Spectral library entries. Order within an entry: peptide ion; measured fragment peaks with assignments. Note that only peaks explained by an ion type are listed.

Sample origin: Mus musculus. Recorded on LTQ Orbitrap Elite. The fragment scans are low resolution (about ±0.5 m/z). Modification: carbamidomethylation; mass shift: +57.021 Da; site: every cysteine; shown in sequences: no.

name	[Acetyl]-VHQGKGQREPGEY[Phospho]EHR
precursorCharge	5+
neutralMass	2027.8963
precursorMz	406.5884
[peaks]
175.15 ... 8 (y1)
484.24 ... 30 (y7^2)
573.24 ... 100 (b14^3)
673.36 ... 9 (b12^2)
$$$$
Confidence in the match: 90%

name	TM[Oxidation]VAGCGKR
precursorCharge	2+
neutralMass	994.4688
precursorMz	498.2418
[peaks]
249.13 ... 45 (b2)
348.25 ... 37 (b3)
447.76 ... 38 (y8^2)
489.26 ... 73 (precursor-H2O^2)
577.16 ... 51 (y5)
648.28 ... 97 (y6)
747.34 ... 100 (y7)
$$$$
Confidence in the match: 99%